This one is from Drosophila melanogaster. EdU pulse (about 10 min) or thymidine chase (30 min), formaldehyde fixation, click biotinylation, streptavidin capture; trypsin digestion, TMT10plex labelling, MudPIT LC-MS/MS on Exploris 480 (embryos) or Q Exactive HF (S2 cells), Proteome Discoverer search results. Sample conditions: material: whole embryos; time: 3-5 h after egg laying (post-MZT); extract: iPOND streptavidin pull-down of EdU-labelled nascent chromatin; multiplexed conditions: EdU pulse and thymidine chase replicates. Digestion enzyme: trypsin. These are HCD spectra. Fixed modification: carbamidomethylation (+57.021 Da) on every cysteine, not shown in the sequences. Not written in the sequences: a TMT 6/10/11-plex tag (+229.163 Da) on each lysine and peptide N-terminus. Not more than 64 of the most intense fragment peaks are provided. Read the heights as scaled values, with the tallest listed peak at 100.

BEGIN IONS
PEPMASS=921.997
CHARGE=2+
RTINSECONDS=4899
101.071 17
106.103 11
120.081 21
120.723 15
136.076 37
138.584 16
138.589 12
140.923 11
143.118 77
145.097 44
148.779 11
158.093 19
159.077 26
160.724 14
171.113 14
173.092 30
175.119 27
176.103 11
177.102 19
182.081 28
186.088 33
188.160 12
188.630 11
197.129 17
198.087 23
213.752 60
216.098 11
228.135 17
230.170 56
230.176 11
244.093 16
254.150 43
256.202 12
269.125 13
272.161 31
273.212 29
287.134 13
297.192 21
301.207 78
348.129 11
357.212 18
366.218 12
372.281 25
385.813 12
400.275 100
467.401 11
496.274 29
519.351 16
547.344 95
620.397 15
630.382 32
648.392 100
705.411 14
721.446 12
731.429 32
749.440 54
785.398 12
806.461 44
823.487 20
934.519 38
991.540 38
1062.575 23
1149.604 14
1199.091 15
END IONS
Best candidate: AVFTTGQGASAVGLTAY
Posterior probability: 99%
Modified residues: only the fixed ones | Formula: C80[13C]4H132N19[15N]O26 | Intensity explained: 74% | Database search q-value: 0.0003 | Source protein: DNA replication licensing factor Mcm2 (Mcm2, P49735) | Taxon: Drosophila melanogaster
Identified fragments: {"101.071": "immonium Q", "120.081": "immonium F", "136.076": "immonium Y", "143.118": "internal-AV-CO", "145.097": "internal-TA-CO", "158.093": "internal-GQ-CO", "159.077": "internal-TG", "171.113": "internal-AV", "173.092": "internal-TA", "182.081": "y1", "186.088": "internal-GQ", "198.087": "internal-GAS-H2O", "216.098": "internal-GAS", "228.135": "internal-AVG", "230.170": "intact tag", "254.150": "internal-GLT-H2O", "269.125": "internal-TGQ-H2O", "272.161": "internal-GLT", "273.212": "a1", "287.134": "internal-TGQ", "301.207": "b1", "372.281": "a2", "400.275": "b2", "519.351": "a3", "547.344": "b3", "620.397": "a4", "630.382": "b4-H2O", "648.392": "b4", "721.446": "a5", "731.429": "b5-H2O", "749.440": "b5", "806.461": "b6", "934.519": "b7", "991.540": "b8", "1062.575": "b9", "1149.604": "b10"}